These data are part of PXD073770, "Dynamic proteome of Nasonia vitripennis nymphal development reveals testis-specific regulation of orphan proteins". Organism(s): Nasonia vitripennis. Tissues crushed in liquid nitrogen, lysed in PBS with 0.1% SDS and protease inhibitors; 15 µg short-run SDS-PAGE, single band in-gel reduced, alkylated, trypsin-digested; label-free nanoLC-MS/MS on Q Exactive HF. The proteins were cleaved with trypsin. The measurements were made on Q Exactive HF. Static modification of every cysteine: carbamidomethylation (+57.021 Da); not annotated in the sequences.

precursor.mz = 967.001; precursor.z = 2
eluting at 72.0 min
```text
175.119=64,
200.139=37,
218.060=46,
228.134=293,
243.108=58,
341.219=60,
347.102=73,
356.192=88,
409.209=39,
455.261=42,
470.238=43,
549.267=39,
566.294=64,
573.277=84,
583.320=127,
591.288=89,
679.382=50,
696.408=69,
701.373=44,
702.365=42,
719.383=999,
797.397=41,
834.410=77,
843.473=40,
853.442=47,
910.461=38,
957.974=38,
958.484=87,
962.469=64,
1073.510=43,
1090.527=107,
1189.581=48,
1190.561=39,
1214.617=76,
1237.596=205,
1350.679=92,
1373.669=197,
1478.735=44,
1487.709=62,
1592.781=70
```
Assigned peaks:
y3 +FDK: 409.209
y6 +PGR: 719.383
y7 +D: 834.410
y8 +Q: 962.469
y9 +Q: 1090.527
y10 +F: 1237.596
y11 +L: 1350.679
y12 +Q: 1478.735
y13 +N: 1592.781
y14²⁺ +I: 853.442
y15²⁺ +N: 910.461
b2 +IN: 228.134
b3 +I: 341.219
b4 +N: 455.261
b5 +Q: 583.320
b6 +L: 696.408
b7 +F: 843.473
b10 +QQD: 1214.617
y6-H2O: 701.373
y9-NH3: 1073.510
b5-NH3: 566.294
b6-NH3: 679.382
a2: 200.139
precursor-NH3²⁺: 958.484
int NQ: 243.108
int INQ: 356.192
int NINQ: 470.238
int PGRFD: 573.277
Possible identities:
- ININQLFQQDPGRFDK (99%)
Protein: Glucose-6-phosphate isomerase (100115189, A0A7M6UW58) | Species: Nasonia vitripennis | Observed mass: 1931.987 Da | Order not fixed by the main ion series: P11-R13, F14-K16